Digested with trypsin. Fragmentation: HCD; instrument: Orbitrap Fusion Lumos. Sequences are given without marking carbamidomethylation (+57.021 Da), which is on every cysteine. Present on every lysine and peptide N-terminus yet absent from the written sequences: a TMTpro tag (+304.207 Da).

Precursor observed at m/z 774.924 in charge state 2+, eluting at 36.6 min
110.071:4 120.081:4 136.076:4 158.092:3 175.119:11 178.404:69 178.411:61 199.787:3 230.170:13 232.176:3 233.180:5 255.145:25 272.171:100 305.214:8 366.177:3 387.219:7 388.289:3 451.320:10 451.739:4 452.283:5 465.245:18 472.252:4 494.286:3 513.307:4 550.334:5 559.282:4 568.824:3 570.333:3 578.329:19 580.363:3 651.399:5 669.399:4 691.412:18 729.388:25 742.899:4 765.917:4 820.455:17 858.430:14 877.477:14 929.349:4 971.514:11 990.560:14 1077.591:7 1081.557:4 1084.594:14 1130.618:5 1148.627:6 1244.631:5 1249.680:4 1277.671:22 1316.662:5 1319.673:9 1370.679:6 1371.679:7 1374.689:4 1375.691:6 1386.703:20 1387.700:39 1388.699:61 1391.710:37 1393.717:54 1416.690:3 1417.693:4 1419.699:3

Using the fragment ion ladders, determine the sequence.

Precursor m/z 774.924 at 2+ works out to 1547.833 Da neutral mass.

Start at 19.018 (water plus a proton) and follow the y series from the C-terminus:
y1 175.119: +156.101 = R
y2 272.171: +97.052 = P
y4 472.252: +200.081 = tentatively A + E, order unknown
y5 559.282: +87.030 = S
y7 729.388: +170.106 = tentatively A + V, or G + L/I, order unknown
y8 858.430: +129.042 = E
y9 971.514: +113.084 = L/I
y10 1084.594: +113.080 = L/I
MH+ exceeds the last y ion by 464.25, corresponding to C(+57.02) with the terminal +304.21

In the b series, reading runs from the N-terminus and begins at a proton (1.007):
b1 465.245: +464.238 = C(+57.02) with the terminal +304.21
b2 578.329: +113.084 = L/I
b3 691.412: +113.083 = L/I
b4 820.455: +129.043 = E
b5 877.477: +57.022 = G
b6 990.560: +113.083 = L/I
b7 1077.591: +87.031 = S
b8 1148.627: +71.036 = A
b9 1277.671: +129.044 = E
Gap from the last b ion to MH+ - H2O: 253.16 = tentatively P + R, order unknown

The peptide comes out as CLIEGLSAEPR, calculated mass 1547.830 Da. The masses do not tell L from I, so that choice is not read from the ladders.

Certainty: 0.99
Annotation: {"y(1)-NH3": 158.092, "y(1)": 175.119, "y(2)-NH3": 255.145, "y(2)": 272.171, "tag ion": 305.214, "b(1)": 465.245, "y(4)": 472.252, "a(2)": 550.334, "y(5)": 559.282, "b(2)": 578.329, "b(3)": 691.412, "y(7)": 729.388, "precursor-H2O²⁺": 765.917, "b(4)": 820.455, "y(8)": 858.430, "b(5)": 877.477, "y(9)": 971.514, "b(6)": 990.560, "b(7)": 1077.591, "y(10)": 1084.594, "b(8)-H2O": 1130.618, "b(8)": 1148.627, "a(9)": 1249.680, "b(9)": 1277.671}